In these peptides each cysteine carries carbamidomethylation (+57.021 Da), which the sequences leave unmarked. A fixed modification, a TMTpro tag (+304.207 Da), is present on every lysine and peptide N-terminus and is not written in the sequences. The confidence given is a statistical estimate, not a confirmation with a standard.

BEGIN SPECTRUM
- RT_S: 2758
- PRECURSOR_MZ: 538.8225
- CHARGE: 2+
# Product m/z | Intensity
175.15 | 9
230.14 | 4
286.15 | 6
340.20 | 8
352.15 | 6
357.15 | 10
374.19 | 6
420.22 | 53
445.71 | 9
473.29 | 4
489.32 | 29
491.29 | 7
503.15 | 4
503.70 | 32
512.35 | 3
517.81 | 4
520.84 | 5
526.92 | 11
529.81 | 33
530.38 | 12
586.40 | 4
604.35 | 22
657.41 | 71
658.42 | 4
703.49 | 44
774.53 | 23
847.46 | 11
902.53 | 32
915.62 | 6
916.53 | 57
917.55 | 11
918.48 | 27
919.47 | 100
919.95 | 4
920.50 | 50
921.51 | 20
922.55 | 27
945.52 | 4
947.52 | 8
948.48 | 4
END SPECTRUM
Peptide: DALVAQR
Probability correct: 0.99
Cleavages seen: 6 of 6; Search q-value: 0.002; Species: Streptomyces formicae; Measured neutral mass: 1075.630 Da; Order not shown by the fragments: none
Explained peaks: 657.41 (y6) | 420.22 (b1) | 703.49 (b4) | 529.81 (precursor-H2O++) | 902.53 (b6) | 774.53 (b5) | 604.35 (b3) | 357.15 (y3-NH3) | 175.15 (y1) | 491.29 (b2) | 286.15 (y2-NH3) | 374.19 (y3) | 658.42 (y6 isotope)

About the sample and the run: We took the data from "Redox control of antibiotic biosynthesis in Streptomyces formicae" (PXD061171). organism=Streptomyces formicae. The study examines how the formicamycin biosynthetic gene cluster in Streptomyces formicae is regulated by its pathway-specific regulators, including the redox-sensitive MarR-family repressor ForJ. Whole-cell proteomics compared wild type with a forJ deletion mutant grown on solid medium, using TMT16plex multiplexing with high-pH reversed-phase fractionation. Sample details: material: whole-cell biomass; medium: SFM agar; time: 5 days growth. Peptides were produced with trypsin as the protease. Instrument: Orbitrap Eclipse; fragmentation: CID. Fragment tolerance: 0.5 m/z.